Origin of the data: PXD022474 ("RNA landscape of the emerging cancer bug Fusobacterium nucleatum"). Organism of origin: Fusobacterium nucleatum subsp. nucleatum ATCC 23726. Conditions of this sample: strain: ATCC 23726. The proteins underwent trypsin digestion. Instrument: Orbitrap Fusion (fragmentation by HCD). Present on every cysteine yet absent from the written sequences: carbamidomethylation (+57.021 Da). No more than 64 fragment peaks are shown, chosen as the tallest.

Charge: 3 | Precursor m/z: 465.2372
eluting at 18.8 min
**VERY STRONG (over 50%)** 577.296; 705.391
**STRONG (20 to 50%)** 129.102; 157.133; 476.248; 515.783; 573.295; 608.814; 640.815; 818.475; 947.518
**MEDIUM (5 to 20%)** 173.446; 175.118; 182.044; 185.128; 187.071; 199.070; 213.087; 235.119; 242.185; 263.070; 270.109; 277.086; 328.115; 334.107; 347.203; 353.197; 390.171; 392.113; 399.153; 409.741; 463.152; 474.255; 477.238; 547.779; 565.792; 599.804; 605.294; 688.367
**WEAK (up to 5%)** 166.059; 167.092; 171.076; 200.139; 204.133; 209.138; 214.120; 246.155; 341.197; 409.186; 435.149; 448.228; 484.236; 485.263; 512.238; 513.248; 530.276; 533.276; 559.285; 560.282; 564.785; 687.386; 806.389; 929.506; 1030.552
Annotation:
| m/z | ion |
|---|---|
| 705.391 | y(6) |
| 577.296 | y(5) |
| 818.475 | y(7) |
| 608.814 | y(11)-CH4SO^2 |
| 640.815 | y(11)^2 |
| 947.518 | y(8) |
| 157.133 | a(2) |
| 573.295 | y(10)-CH4SO^2 |
| 515.783 | y(9)-CH4SO^2 |
| 476.248 | y(4) |
| 347.203 | y(3) |
| 463.152 | internal ADM[+15.9949]E |
| 547.779 | y(9)^2 |
| 175.118 | y(1) |
| 334.107 | internal ADM[+15.9949] |
| 263.070 | internal DM[+15.9949] |
| 392.113 | internal DM[+15.9949]E |
| 277.086 | internal M[+15.9949]E |
| 605.294 | y(10)^2 |
| 353.197 | y(6)^2 |
| 185.128 | b(2) |
| 688.367 | y(6)-NH3 |
| 409.741 | y(7)^2 |
| 187.071 | internal AD |
| 390.171 | internal M[+15.9949]EI |
| 474.255 | y(8)^2 |
| 242.185 | internal IK |
| 1030.552 | y(9)-CH4SO |
| 559.285 | y(5)-H2O |
| 687.386 | y(6)-H2O |
| 929.506 | y(8)-H2O |
| 246.155 | y(2) |
| 512.238 | b(5)-CH4SO |
What it could be:
1) IADM[+15.9949]EIKTETAR (confidence 0.99)
Chemical formula: C57H100N16O22S
Precursor error: -1.5 ppm
Explained intensity: 73%
Backbone bonds with an ion: 11 of 11
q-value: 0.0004
Protein match: Acyl-CoA dehydrogenase, C-terminal domain protein (acdA, D5REL3)
Protein positions: 283-294
Species: Fusobacterium nucleatum
Observed mass: 1392.690 Da
Stretches of unproven order: none